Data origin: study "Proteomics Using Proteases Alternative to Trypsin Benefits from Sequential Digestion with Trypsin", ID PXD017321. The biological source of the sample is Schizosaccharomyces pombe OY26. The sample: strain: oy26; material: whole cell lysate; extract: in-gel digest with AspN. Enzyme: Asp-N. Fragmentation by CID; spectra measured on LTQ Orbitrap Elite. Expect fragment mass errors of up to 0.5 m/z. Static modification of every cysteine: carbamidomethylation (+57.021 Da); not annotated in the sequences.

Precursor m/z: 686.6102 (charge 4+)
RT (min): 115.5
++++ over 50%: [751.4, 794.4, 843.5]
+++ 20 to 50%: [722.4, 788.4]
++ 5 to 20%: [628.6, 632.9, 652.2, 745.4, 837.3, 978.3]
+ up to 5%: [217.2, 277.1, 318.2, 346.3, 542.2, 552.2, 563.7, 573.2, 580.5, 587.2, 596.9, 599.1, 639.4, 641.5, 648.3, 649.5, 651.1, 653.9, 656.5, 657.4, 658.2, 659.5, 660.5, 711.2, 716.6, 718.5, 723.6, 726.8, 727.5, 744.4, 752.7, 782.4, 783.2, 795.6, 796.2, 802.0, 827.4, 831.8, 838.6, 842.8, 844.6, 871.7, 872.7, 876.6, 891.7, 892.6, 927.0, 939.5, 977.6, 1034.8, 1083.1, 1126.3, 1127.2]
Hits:
  DTFESPITAEYLKFLNKITREEV (confidence 90%)
Mods: none; Molecular formula: C125H195N29O40; Mass error: +0.0 ppm; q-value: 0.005; Source protein: Chorismate synthase (SPCC1223.14, O74413); Location: 179-201; Species: Schizosaccharomyces pombe; Observed mass: 2742.412 Da
Identified fragments: 346.3 -> b3-H2O | 632.9 -> y5 | 722.4 -> y18 3+ | 745.4 -> y12 2+ or y19-H2O 3+ | 751.4 -> y19 3+ | 788.4 -> y20-H2O 3+ | 794.4 -> y20 3+ | 843.5 -> y21 3+ | 977.6 -> y16 2+ | 1126.3 -> y19 2+